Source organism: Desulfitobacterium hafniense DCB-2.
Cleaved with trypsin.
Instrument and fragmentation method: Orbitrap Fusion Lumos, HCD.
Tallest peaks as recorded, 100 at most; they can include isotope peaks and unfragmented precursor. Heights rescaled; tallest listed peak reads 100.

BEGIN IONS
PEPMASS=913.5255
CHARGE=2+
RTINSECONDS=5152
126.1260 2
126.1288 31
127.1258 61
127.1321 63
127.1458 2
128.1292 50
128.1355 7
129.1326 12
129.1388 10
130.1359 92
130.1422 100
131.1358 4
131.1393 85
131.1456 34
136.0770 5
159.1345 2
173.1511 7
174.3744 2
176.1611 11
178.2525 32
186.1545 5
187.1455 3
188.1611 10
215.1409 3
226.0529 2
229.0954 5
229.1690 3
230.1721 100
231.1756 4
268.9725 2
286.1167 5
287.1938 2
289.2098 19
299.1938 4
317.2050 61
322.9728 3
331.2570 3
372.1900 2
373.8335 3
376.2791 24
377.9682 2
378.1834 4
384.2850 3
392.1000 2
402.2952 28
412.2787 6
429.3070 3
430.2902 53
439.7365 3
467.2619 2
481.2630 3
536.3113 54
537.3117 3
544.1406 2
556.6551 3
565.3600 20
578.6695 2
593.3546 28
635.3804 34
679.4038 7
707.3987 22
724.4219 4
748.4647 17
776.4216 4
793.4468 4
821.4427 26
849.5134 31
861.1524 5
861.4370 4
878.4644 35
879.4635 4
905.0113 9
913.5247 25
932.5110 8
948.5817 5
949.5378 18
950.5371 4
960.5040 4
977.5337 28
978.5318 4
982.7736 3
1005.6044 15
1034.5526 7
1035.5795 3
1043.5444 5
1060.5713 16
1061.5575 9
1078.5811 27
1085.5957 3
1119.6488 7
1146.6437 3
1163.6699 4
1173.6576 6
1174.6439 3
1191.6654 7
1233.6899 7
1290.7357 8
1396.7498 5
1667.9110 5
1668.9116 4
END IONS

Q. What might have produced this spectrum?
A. [+229.1629]-SLYNNGVTIVC[+57.0215]K[+229.1629] (firm, 99%)

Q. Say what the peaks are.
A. tag ion = 230.1721 | tag reporter = 130.1422 | tag reporter = 130.1359 | tag reporter = 131.1393 | tag reporter = 127.1321 | b_1 = 317.2050 | tag reporter = 127.1258 | y_2 = 536.3113 | b_2 = 430.2902 | tag reporter = 128.1292 | b_6 = 878.4644 | y_3 = 635.3804 | tag reporter = 131.1456 | tag reporter = 126.1288 | y_5 = 849.5134 | b_7 = 977.5337 | a_2 = 402.2952 | b_3 = 593.3546 | b_8 = 1078.5811 | b_5 = 821.4427 | precursor 2+ = 913.5247 | y_1 = 376.2791 | b_4 = 707.3987 | a_3 = 565.3600 | a_1 = 289.2098 | a_7 = 949.5378 | y_4 = 748.4647 | b_8-H2O = 1060.5713 | y_7 = 1005.6044 | tag reporter = 129.1326 | tag reporter = 129.1388 | precursor-NH3 2+ = 905.0113 | b_8-NH3 = 1061.5575 | b_10 = 1290.7357 | b_9 = 1191.6654 | y_9 = 1233.6899 | y_8 = 1119.6488 | tag reporter = 128.1355 | a_4 = 679.4038 | b_9-H2O = 1173.6576 | b_2-H2O = 412.2787 | internal NNG = 286.1167 | Imm-Y = 136.0770 | y_6 = 948.5817 | y_10 = 1396.7498 | internal NN = 229.0954 | a_5 = 793.4468 | b_6-NH3 = 861.4370 | tag ion isotope = 231.1756 | b_7-NH3 = 960.5040 | b_6 isotope = 879.4635 | tag reporter = 131.1358 | a_9 = 1163.6699 | b_7 isotope = 978.5318 | a_7 isotope = 950.5371 | internal TI-CO = 187.1455 | internal TI = 215.1409 | y_2 isotope = 537.3117 | b_9-NH3 = 1174.6439 | tag reporter = 126.1260 | internal NGVT = 372.1900

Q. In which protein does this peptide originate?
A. Abortive phage infection protein C-terminal domain-containing protein (Dhaf_2826, B8FXD1), residues 294 to 305.

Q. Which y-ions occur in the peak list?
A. y1, y2, y3, y4, y5, y6, y7, y8, y9 and y10.